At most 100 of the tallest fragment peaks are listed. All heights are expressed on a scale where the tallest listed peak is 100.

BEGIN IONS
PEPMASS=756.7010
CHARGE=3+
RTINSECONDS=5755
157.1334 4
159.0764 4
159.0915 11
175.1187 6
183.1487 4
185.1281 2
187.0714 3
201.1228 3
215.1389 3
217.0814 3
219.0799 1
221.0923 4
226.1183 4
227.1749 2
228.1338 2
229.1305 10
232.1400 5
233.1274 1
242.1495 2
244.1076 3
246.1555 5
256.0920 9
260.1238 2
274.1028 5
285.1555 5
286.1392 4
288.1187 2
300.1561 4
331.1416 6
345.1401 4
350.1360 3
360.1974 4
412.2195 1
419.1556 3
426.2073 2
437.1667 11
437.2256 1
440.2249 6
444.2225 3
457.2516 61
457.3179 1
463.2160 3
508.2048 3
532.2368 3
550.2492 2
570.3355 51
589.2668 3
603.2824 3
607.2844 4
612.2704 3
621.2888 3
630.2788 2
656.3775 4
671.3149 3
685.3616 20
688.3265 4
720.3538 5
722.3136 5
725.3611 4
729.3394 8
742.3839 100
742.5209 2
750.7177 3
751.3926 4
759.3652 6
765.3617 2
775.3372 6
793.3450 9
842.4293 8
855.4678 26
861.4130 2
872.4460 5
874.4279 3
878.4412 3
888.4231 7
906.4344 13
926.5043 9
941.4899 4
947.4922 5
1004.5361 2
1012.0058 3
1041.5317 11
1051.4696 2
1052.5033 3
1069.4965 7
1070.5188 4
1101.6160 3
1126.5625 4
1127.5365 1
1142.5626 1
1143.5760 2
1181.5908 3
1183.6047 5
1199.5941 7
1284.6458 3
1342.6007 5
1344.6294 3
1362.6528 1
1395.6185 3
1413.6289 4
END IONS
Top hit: WGSLYDALYGTDALGDLPQGR
Estimated confidence: 98%
Elemental formula: C102H150N26O33; Error: -2.1 ppm; Share of listed intensity explained: 75%; Backbone bonds with an ion: 18 of 20; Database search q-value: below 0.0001; Protein: Malate synthase G (glcB, A1B9C3); Protein positions: 134-154
Marked peaks: {"157.1334": "int(AL-CO)", "159.0764": "int(GT)", "159.0915": "imm. W", "175.1187": "y1", "185.1281": "int(AL)", "187.0714": "int(DA)", "201.1228": "int(SL)", "217.0814": "int(TD)", "221.0923": "int(YG)", "226.1183": "int(PQ)", "229.1305": "y4 2+", "232.1400": "y2", "242.1495": "int(ALG)", "244.1076": "b2", "256.0920": "int(GTD-H2O)", "274.1028": "int(GTD)", "286.1392": "int(LGD)", "288.1187": "int(TDA)", "300.1561": "int(DAL)", "331.1416": "b3", "345.1401": "int(GTDA)", "350.1360": "int(YDA)", "360.1974": "y3", "437.1667": "int(YGTD)", "440.2249": "y4-NH3", "444.2225": "b4", "457.2516": "y4", "463.2160": "int(LYDA)", "570.3355": "y5", "607.2844": "b5", "685.3616": "y6", "722.3136": "b6", "725.3611": "y7-NH3", "742.3839": "y7", "775.3372": "b7-H2O", "793.3450": "b7", "855.4678": "y8", "878.4412": "a8", "888.4231": "b8-H2O", "906.4344": "b8", "926.5043": "y9", "1041.5317": "y10", "1069.4965": "b9", "1181.5908": "y12-H2O", "1199.5941": "y12", "1342.6007": "b12", "1362.6528": "y13", "1395.6185": "b13-H2O", "1413.6289": "b13"}

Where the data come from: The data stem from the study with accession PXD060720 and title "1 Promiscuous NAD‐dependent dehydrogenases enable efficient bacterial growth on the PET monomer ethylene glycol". The sample is from Paracoccus denitrificans SD1. Sample conditions: material: cells. Proteins were digested with trypsin. MS2 spectra: HCD, acquired on Orbitrap Exploris 480.